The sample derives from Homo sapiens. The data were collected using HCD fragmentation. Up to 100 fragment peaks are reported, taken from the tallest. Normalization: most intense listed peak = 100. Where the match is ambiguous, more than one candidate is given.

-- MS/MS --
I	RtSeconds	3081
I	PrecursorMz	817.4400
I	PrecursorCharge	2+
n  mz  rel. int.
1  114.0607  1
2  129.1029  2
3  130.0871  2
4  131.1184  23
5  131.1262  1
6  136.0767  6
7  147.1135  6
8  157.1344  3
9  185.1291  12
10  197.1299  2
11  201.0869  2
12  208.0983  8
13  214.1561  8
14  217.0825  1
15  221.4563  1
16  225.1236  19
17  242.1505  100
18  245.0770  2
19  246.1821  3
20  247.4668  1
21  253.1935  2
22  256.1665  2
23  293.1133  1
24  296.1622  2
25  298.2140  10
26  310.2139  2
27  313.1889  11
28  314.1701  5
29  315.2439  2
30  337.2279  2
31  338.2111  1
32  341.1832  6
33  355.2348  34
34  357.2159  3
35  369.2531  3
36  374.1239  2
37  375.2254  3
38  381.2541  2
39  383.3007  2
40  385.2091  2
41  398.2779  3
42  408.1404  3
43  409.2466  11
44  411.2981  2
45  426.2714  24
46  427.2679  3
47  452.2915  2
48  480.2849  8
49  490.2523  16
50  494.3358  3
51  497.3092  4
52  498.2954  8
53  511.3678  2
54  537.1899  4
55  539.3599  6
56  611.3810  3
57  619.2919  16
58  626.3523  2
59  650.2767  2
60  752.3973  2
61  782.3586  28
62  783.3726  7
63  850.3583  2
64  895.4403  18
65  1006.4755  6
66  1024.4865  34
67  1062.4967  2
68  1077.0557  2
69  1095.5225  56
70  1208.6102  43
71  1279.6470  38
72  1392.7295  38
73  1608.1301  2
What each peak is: 147.1135 y1 +K, 246.1821 y2 +V, 375.2254 y3 +E, 490.2523 y4 +D, 619.2919 y5 +E, 782.3586 y6 +Y, 895.4403 y7 +L, 1024.4865 y8 +E, 1095.5225 y9 +A, 1208.6102 y10 +L, 1279.6470 y11 +A, 1392.7295 y12 +L, 242.1505 b2 +LQ, 355.2348 b3 +L, 426.2714 b4 +A, 539.3599 b5 +L, 129.1029 y1-H2O, 130.0871 y1-NH3, 357.2159 y3-H2O, 1006.4755 y8-H2O, 225.1236 b2-NH3, 337.2279 b3-H2O, 338.2111 b3-NH3, 409.2466 b4-NH3, 214.1561 a2, 398.2779 a4, 157.1344 LA-CO internal, 185.1291 LA internal, 201.0869 AE internal, 217.0825 ED-CO internal, 245.0770 ED internal, 256.1665 ALA internal, 293.1133 YE internal, 296.1622 LAE-H2O internal, 298.2140 LAL internal, 313.1889 QLA internal, 314.1701 LAE internal, 369.2531 LALA internal, 385.2091 ALAE internal, 408.1404 YED internal, 136.0767 imm(Y)
Interpretation: LQLALAELYEDEVK, probability 99%
Molecular formula: C74H120N16O25
Protein: UBX domain-containing protein 2B (UBXN2B, Q14CS0)
Taxon: Homo sapiens